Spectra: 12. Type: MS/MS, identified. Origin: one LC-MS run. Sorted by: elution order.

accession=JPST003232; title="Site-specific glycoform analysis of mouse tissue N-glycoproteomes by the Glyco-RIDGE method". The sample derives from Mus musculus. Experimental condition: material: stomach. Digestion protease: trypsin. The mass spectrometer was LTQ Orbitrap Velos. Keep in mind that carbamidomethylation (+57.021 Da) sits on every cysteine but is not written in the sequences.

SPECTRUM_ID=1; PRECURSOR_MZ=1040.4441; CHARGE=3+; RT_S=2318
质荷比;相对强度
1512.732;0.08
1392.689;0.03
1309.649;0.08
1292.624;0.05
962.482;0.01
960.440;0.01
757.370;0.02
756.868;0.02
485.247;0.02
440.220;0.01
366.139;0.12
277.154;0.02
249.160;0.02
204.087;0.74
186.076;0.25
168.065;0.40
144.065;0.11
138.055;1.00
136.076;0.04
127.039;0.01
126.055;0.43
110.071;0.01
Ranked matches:
  YLYLASNHSNK plus an N-glycan near 1810 Da; its composition is open	90%
Peaks accounted for: HexNAc fragment = 138.055 | HexNAc = 204.087 | HexNAc-2H2O = 168.065 | HexNAc-H2O = 186.076 | HexHexNAc = 366.139 | HexNAc fragment = 144.065 | Y0+ = 1309.649 | Y1+ = 1512.732 | imm(Y) = 136.076 | b2+ = 277.154 | y7+ = 757.370 | y4+ = 485.247 | a2+ = 249.160 | Y1++ = 756.868 | imm(H) = 110.071 | b3+ = 440.220 | b8+ = 962.482

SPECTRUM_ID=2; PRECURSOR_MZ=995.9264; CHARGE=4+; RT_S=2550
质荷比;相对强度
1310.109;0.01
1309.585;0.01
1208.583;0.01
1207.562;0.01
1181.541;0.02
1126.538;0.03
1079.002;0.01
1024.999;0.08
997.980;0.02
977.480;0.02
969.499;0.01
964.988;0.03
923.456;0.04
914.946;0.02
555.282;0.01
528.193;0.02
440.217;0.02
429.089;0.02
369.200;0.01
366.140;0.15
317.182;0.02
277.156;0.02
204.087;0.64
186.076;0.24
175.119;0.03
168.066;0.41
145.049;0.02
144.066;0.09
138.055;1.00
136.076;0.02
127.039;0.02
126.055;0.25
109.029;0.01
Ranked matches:
  YLYLASNHSNKWGHR, glycosylated (about 2134 Da of glycan, composition uncertain), taking the precursor as the M+1 isotope peak	90%
Peaks accounted for: HexNAc fragment = 138.055 | HexNAc = 204.087 | HexNAc-2H2O = 168.066 | HexNAc-H2O = 186.076 | HexHexNAc = 366.140 | HexNAc fragment = 144.066 | Y1++ = 1024.999 | Y0++ = 923.456 | Y2++ = 1126.538 | y1+ = 175.119 | imm(Y) = 136.076 | Hex2HexNAc = 528.193 | b3+ = 440.217 | b2+ = 277.156 | y3+ = 369.200 | y4+ = 555.282 | Y3++ = 1207.562

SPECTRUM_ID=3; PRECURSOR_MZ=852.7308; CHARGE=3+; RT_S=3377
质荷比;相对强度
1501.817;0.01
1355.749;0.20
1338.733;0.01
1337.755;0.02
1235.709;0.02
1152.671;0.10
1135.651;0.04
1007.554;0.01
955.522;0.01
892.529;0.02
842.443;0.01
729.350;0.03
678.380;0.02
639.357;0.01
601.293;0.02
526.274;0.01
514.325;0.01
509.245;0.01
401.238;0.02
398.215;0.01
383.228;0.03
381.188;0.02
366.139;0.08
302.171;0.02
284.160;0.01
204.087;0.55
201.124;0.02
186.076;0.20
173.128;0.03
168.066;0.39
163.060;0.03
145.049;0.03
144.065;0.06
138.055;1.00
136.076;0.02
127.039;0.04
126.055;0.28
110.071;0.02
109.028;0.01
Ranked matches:
  SITVLLGAHN(HexNAc3Hex4Fuc1)K	90%
Chemical formula: C105H178N18O54
Protein: Chymase (Cma1, P21844)
Protein positions: 71-81
Peaks accounted for: HexNAc fragment = 138.055 | HexNAc = 204.087 | HexNAc-2H2O = 168.066 | HexNAc-H2O = 186.076 | Y1+ = 1355.749 | Y0+ = 1152.671 | HexHexNAc = 366.139 | HexNAc fragment = 144.065 | a2+ = 173.128 | b4-H2O+ = 383.228 | imm(H) = 110.071 | Y1++ = 678.380 | b3+ = 302.171 | b2+ = 201.124 | b4+ = 401.238 | b9+ = 892.529 | y3-NH3+ = 381.188 | y5+ = 526.274 | b3-H2O+ = 284.160 | Y1+Fuc+ = 1501.817 | y6+ = 639.357 | y5-NH3+ = 509.245 | b5+ = 514.325 | y3+ = 398.215

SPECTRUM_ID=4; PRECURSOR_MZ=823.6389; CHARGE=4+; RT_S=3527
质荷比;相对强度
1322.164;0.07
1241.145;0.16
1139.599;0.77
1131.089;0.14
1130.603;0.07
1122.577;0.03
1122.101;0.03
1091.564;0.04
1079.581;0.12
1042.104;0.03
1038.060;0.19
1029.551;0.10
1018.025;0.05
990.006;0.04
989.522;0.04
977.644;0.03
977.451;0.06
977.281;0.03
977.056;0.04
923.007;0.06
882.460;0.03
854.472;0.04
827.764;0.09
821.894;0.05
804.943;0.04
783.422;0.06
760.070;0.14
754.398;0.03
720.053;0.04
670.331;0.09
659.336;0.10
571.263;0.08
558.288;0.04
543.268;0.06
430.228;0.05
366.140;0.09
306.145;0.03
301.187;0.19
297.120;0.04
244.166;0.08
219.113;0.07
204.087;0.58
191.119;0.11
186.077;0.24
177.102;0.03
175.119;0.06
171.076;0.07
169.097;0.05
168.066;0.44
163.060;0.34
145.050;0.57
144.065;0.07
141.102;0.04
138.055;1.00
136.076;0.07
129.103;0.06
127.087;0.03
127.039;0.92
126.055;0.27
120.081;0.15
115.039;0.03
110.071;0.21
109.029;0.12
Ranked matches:
  AFSQHVLHRLN(HexNAc2Hex5)ITQEGPK	90%
Chemical formula: C138H223N31O61
Protein: EGF domain-specific O-linked N-acetylglucosamine transferase (Eogt, Q8BYW9)
Protein positions: 344-361
Peaks accounted for: HexNAc fragment = 138.055 | Y1++ = 1139.599 | HexNAc = 204.087 | HexNAc-2H2O = 168.066 | HexNAc-H2O = 186.077 | imm(H) = 110.071 | y3+ = 301.187 | Y0++ = 1038.060 | Y2++ = 1241.145 | imm(F) = 120.081 | Y1+++ = 760.070 | a2+ = 191.119 | y6+ = 659.336 | Y2+++ = 827.764 | b6+ = 670.331 | HexHexNAc = 366.140 | b5+ = 571.263 | y2+ = 244.166 | b2+ = 219.113 | HexNAc fragment = 144.065 | Y3++ = 1322.164 | b7+ = 783.422 | y1-H2O+ = 129.103 | a5+ = 543.268 | y4+ = 430.228 | y5+ = 558.288 | b3+ = 306.145

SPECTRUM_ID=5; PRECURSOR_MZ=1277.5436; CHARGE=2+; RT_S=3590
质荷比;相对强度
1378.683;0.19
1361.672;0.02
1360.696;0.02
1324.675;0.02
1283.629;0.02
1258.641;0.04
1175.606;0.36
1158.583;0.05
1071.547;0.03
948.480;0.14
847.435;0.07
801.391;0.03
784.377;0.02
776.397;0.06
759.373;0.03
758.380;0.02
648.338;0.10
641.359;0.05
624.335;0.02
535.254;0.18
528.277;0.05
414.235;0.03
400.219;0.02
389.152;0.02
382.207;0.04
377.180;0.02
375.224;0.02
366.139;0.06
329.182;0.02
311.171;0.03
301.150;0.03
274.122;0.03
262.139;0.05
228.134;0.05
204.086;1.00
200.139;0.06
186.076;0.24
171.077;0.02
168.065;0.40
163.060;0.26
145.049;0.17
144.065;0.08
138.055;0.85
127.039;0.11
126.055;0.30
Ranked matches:
  N(HexNAc2Hex6)ITAQICIDK	90%
Chemical formula: C101H172N16O57S
Protein: Collagen alpha-1(VI) chain (Col6a1, Q04857)
Protein positions: 801-810
Peaks accounted for: HexNAc = 204.086 | HexNAc fragment = 138.055 | HexNAc-2H2O = 168.065 | Y0+ = 1175.606 | HexNAc-H2O = 186.076 | Y1+ = 1378.683 | y4+ = 535.254 | y8+ = 948.480 | y5+ = 648.338 | HexNAc fragment = 144.065 | y7+ = 847.435 | HexHexNAc = 366.139 | y6+ = 776.397 | a2+ = 200.139 | b2+ = 228.134 | b5+ = 528.277 | b6+ = 641.359 | y2+ = 262.139 | b4-H2O+ = 382.207 | internal IC = 274.122 | internal TAQ = 301.150 | b7+ = 801.391 | internal ITAQ = 414.235 | y6-NH3+ = 759.373 | b3-H2O+ = 311.171 | y3+ = 375.224 | b3+ = 329.182 | internal CID = 389.152 | b6-NH3+ = 624.335 | y6-H2O+ = 758.380 | b4+ = 400.219

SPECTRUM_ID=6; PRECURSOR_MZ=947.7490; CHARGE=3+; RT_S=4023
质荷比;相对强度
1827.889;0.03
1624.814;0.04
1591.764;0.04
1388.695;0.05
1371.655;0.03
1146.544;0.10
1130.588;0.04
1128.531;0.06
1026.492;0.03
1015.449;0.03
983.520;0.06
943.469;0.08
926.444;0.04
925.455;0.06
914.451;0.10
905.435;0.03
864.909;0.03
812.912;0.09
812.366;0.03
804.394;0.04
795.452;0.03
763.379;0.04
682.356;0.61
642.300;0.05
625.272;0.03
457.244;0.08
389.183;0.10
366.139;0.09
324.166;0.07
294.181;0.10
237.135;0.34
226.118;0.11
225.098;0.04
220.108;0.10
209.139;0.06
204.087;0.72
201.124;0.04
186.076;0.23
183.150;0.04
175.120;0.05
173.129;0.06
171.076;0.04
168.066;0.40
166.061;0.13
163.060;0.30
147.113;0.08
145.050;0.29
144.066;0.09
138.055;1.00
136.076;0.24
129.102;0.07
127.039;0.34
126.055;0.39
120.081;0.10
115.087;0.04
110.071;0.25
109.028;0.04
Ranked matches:
  VHSGN(HexNAc2Hex5)FSTIPQYFK	90%
Chemical formula: C122H185N21O56
Protein: Iduronate 2-sulfatase (Ids, Q08890)
Protein positions: 113-126
Peaks accounted for: HexNAc fragment = 138.055 | HexNAc = 204.087 | y5+ = 682.356 | HexNAc-2H2O = 168.066 | b2+ = 237.135 | imm(H) = 110.071 | imm(Y) = 136.076 | HexNAc-H2O = 186.076 | internal PQ = 226.118 | imm(F) = 120.081 | y2+ = 294.181 | internal PQY = 389.183 | Y1++ = 914.451 | HexNAc fragment = 144.066 | Y0++ = 812.912 | HexHexNAc = 366.139 | y3+ = 457.244 | b9+ = 943.469 | y1+ = 147.113 | y1-H2O+ = 129.102 | b3+ = 324.166 | b9-H2O+ = 925.455 | a2+ = 209.139 | y8+ = 983.520 | y12+ = 1388.695 | b6+ = 642.300 | Y0+ = 1624.814 | y13++ = 763.379 | b9-NH3+ = 926.444 | internal HS = 225.098 | y9+ = 1130.588 | y12-NH3+ = 1371.655 | Y1+ = 1827.889 | b6-NH3+ = 625.272 | b8-H2O+ = 812.366

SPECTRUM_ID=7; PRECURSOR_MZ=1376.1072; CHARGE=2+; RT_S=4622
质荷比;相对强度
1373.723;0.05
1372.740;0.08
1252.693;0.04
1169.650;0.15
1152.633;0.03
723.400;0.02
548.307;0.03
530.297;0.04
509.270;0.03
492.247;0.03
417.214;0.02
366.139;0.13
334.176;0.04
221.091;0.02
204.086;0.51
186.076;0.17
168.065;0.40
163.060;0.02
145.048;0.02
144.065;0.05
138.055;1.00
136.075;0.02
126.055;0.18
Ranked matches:
  GYLLTLN(HexNAc3Hex6)FTK	90%
Chemical formula: C116H187N15O60
Protein: Lysosome-associated membrane glycoprotein 1 (Lamp1, P11438)
Protein positions: 91-100
Peaks accounted for: HexNAc fragment = 138.055 | HexNAc = 204.086 | HexNAc-2H2O = 168.065 | HexNAc-H2O = 186.076 | Y0+ = 1169.650 | HexHexNAc = 366.139 | Y1+ = 1372.740 | HexNAc fragment = 144.065 | b3+ = 334.176 | b5-H2O+ = 530.297 | y4+ = 509.270 | y4-NH3+ = 492.247 | b5+ = 548.307 | imm(Y) = 136.075 | b2+ = 221.091 | y6+ = 723.400

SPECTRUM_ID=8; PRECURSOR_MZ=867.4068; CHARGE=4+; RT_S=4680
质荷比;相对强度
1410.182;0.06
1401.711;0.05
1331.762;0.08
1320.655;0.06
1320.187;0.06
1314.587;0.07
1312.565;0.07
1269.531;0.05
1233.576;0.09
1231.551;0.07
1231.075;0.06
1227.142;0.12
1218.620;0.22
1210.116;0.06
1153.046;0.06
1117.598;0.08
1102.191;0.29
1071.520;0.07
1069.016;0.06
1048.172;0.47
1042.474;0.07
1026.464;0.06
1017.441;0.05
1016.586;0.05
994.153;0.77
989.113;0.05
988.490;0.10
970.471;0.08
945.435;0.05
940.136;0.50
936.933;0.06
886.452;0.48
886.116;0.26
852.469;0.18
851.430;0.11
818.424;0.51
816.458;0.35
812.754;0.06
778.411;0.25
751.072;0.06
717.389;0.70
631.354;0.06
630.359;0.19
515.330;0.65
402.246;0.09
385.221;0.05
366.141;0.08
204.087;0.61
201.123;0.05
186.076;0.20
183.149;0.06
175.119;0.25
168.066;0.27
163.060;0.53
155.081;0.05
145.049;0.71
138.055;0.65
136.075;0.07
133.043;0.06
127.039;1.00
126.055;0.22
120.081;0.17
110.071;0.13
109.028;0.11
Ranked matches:
  RFN(HexNAc2Hex5)ETRDTITSIVSDLNIR	90%
Chemical formula: C141H236N32O68
Protein: Collagen alpha-5(VI) chain (Col6a5, A6H584)
Protein positions: 1805-1823
Peaks accounted for: Y4+++ = 994.153 | y6+ = 717.389 | HexNAc fragment = 138.055 | y4+ = 515.330 | HexNAc = 204.087 | Y1+++ = 818.424 | Y3+++ = 940.136 | Y2+++ isotope = 886.452 | Y5+++ = 1048.172 | y7+ = 816.458 | HexNAc-2H2O = 168.066 | Y2+++ = 886.116 | y1+ = 175.119 | HexNAc-H2O = 186.076 | y5+ = 630.359 | y15++ = 852.469 | imm(F) = 120.081 | Y1++ = 1227.142 | y3+ = 402.246 | y12+ = 1331.762 | HexHexNAc = 366.141 | y3-NH3+ = 385.221 | internal SI = 201.123

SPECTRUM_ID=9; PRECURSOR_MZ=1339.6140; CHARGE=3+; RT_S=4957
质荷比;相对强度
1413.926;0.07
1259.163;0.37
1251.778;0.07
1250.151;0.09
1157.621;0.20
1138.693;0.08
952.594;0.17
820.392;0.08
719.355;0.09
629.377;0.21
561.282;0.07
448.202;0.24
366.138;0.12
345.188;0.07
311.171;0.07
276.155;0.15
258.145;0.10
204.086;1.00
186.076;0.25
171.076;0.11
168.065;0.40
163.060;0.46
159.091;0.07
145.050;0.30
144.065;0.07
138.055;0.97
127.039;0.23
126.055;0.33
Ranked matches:
  RPYIVPILWLN(HexNAc2Hex8)ETGTIGDEK	90%
Chemical formula: C171H274N28O81
Protein: Platelet glycoprotein 4 (Cd36, Q08857)
Protein positions: 407-426
Peaks accounted for: HexNAc = 204.086 | HexNAc fragment = 138.055 | HexNAc-2H2O = 168.065 | Y1++ = 1259.163 | HexNAc-H2O = 186.076 | y4+ = 448.202 | b5+ = 629.377 | Y0++ = 1157.621 | b8+ = 952.594 | y2+ = 276.155 | HexHexNAc = 366.138 | y2-H2O+ = 258.145 | y7+ = 719.355 | y8+ = 820.392 | y5+ = 561.282 | b10+ = 1251.778 | HexNAc fragment = 144.065 | imm(W) = 159.091

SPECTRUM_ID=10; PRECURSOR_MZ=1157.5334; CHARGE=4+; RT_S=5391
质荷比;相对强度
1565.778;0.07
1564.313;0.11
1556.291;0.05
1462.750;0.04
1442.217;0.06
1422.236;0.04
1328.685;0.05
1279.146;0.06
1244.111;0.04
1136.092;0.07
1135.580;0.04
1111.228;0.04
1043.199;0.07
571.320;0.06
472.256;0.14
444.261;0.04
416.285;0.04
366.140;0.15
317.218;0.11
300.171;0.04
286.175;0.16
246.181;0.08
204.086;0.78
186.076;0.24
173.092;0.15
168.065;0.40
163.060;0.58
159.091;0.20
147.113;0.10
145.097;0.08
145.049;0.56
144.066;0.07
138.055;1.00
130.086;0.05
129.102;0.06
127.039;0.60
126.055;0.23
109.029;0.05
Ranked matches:
  TALWVATDHNTDN(HexNAc2Hex8)TSAILREWLVAVK	90%
Chemical formula: C195H312N38O90
Protein: Procollagen galactosyltransferase 1 (Colgalt1, Q8K297)
Protein positions: 79-104
Peaks accounted for: HexNAc fragment = 138.055 | HexNAc = 204.086 | HexNAc-2H2O = 168.065 | HexNAc-H2O = 186.076 | imm(W) = 159.091 | b3+ = 286.175 | b2+ = 173.092 | HexHexNAc = 366.140 | b4+ = 472.256 | Y1++ = 1564.313 | y3+ = 317.218 | y1+ = 147.113 | a2+ = 145.097 | y2+ = 246.181 | HexNAc fragment = 144.066 | Y1+++ = 1043.199 | y1-H2O+ = 129.102 | b5+ = 571.320 | y1-NH3+ = 130.086 | y4+ = 416.285 | a4+ = 444.261 | Y0++ = 1462.750 | internal LW = 300.171

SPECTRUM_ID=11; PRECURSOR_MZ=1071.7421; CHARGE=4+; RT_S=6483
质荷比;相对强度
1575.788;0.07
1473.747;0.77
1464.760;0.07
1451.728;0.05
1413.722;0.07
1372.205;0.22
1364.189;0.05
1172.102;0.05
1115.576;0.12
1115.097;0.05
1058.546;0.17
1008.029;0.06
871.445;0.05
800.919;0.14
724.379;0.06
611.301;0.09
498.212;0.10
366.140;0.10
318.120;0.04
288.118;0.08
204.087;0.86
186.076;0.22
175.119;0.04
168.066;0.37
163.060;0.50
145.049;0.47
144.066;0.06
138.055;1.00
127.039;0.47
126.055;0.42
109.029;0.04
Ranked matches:
  TGEIN(HexNAc2Hex7)ITSIVDREVTPFFIIYCR	90%
Chemical formula: C182H291N33O82S
Peaks accounted for: HexNAc fragment = 138.055 | HexNAc = 204.087 | Y1++ = 1473.747 | HexNAc-2H2O = 168.066 | HexNAc-H2O = 186.076 | Y0++ = 1372.205 | y17++ = 1058.546 | y12++ = 800.919 | y8+ = 1115.576 | y3+ = 498.212 | HexHexNAc = 366.140 | y4+ = 611.301 | b3+ = 288.118 | y5+ = 724.379 | HexNAc fragment = 144.066 | y16++ = 1008.029 | y6+ = 871.445 | y18++ = 1115.097 | y19++ = 1172.102 | y1+ = 175.119 | y2-NH3+ = 318.120

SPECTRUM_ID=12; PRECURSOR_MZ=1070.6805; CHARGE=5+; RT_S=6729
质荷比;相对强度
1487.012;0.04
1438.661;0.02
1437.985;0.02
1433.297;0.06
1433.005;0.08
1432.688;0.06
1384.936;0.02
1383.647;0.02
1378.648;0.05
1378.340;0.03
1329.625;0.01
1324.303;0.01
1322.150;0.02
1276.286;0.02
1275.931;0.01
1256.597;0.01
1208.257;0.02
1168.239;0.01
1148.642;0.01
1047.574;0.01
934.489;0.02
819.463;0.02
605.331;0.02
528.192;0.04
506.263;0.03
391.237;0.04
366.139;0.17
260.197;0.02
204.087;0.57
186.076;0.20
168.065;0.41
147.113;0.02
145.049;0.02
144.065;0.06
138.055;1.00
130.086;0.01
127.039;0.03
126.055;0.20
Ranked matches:
  RN(HexNAc4Hex6Fuc1)FTAADWGHSRDAEEVISQTIDTIVDMIK	90%
Chemical formula: C221H354N46O104S
Protein: Collagen alpha-1(VI) chain (Col6a1, Q04857)
Protein positions: 210-239
Peaks accounted for: HexNAc fragment = 138.055 | HexNAc = 204.087 | HexNAc-2H2O = 168.065 | HexNAc-H2O = 186.076 | HexHexNAc = 366.139 | HexNAc fragment = 144.065 | Hex2HexNAc = 528.192 | y3+ = 391.237 | y4+ = 506.263 | y7+ = 819.463 | y1+ = 147.113 | y2+ = 260.197 | y5+ = 605.331 | y8+ = 934.489 | y23++ = 1322.150 | Y4+++ = 1383.647 | Y1+Fuc+++ = 1256.597 | Y3+++ = 1329.625 | y1-NH3+ = 130.086 | Y2+Fuc+++ = 1324.303 | y9+ = 1047.574